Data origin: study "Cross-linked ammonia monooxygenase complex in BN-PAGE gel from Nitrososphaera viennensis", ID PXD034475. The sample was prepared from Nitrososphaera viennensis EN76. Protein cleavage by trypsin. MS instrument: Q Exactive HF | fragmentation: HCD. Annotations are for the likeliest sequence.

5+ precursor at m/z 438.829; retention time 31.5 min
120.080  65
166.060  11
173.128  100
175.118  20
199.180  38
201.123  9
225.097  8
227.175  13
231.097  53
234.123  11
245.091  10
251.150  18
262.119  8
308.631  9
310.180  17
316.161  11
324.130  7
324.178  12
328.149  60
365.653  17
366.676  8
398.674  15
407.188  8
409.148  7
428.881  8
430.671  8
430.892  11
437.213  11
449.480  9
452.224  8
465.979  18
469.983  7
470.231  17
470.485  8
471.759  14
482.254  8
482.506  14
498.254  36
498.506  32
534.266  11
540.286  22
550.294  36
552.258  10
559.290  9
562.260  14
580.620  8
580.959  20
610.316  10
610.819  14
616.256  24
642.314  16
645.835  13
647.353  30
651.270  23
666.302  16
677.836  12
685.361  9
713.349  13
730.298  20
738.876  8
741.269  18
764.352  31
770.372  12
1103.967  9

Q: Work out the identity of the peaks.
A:
m/z 173.128: a2
m/z 175.118: y1
m/z 201.123: b2
m/z 452.224: y12+++
m/z 471.759: y8++
m/z 540.286: y9++
m/z 580.620: y16+++
m/z 610.316: y11-CH4SO++
m/z 610.819: y11-CH4SO++ iso1
m/z 642.314: y11++
m/z 645.835: y12-CH4SO++
m/z 677.836: y12++
m/z 685.361: y6
m/z 713.349: y13++
m/z 770.372: y14++

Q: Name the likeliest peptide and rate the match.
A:
- SIIHSLNAAGM[Oxidation]HTRPVQADR, 0.99

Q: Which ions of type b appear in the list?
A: b2.

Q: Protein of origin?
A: Putative UPF0142 protein (NVIE_013960, A0A060HQ07), residues 222 to 241.

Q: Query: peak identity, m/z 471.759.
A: That peak, m/z 471.759, is y8++: the last 8 residues (TRPVQADR), charge 2+.

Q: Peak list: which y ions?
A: y1, y6, y8, y9, y11, y12, y13, y14 and y16.